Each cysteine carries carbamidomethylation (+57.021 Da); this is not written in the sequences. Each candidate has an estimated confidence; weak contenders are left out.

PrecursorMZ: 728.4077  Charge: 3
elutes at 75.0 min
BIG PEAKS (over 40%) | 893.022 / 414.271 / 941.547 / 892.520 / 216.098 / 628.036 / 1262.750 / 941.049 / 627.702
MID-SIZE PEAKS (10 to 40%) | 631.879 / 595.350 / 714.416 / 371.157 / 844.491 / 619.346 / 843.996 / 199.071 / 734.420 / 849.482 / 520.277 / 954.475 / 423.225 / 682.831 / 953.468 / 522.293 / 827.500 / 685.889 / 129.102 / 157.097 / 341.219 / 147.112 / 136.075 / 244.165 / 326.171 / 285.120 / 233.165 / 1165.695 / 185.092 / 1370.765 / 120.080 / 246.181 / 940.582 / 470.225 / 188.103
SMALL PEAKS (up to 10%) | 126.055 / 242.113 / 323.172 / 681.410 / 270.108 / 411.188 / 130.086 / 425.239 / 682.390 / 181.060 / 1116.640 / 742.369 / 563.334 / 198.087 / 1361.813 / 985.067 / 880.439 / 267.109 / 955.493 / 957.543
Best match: NTSPPPLDVPPQLIGKDPAVK
How sure: almost certain
Elemental formula: C99H163N25O30 | Calculated monoisotopic mass: 2182.1998 Da | Mass error: +0.7 ppm | Share of listed intensity explained: 70% | Bond coverage: 13 of 20 | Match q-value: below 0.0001 | From protein: non-specific serine/threonine protein kinase (KIW84_043319, A0A9D4XEW3) | Position in protein: 890-910 | Protein's organism: Pisum sativum
Ions assigned: 129.102 is y1-H2O | 130.086 is y1-NH3 | 147.112 is y1 | 188.103 is a2 | 198.087 is b2-H2O | 199.071 is b2-NH3 | 216.098 is b2 | 246.181 is y2 | 285.120 is b3-H2O | 323.172 is int(PPQ) | 326.171 is int(PLD) | 414.271 is y4 | 423.225 is int(PPLD) | 425.239 is int(PLDV) | 520.277 is int(PPPLD) | 522.293 is int(PPLDV) | 619.346 is int(PPPLDV) | 627.702 is y18³⁺ | 628.036 is y18³⁺+i | 631.879 is y12²⁺ | 681.410 is y13²⁺ | 714.416 is y7 | 827.500 is y8 | 843.996 is y16²⁺ | 844.491 is y16²⁺+i | 892.520 is y17²⁺ | 893.022 is y17²⁺+i | 940.582 is y9 | 941.049 is y18²⁺ | 941.547 is y18²⁺+i | 1165.695 is y11 | 1262.750 is y12 | 1361.813 is y13

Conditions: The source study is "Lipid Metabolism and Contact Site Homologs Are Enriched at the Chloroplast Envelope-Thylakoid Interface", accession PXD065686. organism=Lathyrus oleraceus. Sample conditions: material: chloroplast membrane fraction; extract: sucrose gradient membrane fraction, in-gel tryptic digest. Protease: trypsin. Source instrument: Orbitrap Eclipse.